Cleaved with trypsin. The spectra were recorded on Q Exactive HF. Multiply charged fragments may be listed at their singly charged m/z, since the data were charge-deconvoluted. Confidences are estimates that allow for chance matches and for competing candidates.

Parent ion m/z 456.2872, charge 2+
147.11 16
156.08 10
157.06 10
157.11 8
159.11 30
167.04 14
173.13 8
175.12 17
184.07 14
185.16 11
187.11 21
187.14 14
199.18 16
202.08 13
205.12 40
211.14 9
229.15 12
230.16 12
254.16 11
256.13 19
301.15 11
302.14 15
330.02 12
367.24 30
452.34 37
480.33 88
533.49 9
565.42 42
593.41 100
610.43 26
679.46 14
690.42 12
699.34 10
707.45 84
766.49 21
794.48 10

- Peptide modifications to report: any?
  None.

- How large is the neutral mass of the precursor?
  910.560 Da; that is (m/z − 1.00728) times 2.

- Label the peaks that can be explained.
  y2 +SV	205.12
b2 +RP	254.16
b3 +L	367.24
b4 +L	480.33
b5 +L	593.41
b6 +N	707.45
b7 +S	794.48
y2-H2O	187.11
y3-H2O	301.15
y3-NH3	302.14
a4	452.34
a5	565.42
a6	679.46
a7	766.49
int NS-H2O	184.07
int NS	202.08
int PL	211.14

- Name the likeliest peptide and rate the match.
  {"RPLLLNSV": "99%"}

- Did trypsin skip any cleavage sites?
  It has none.

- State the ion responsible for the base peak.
  What appears at m/z 593.41 is b5, namely the first 5 residues (RPLLL), charge 1+.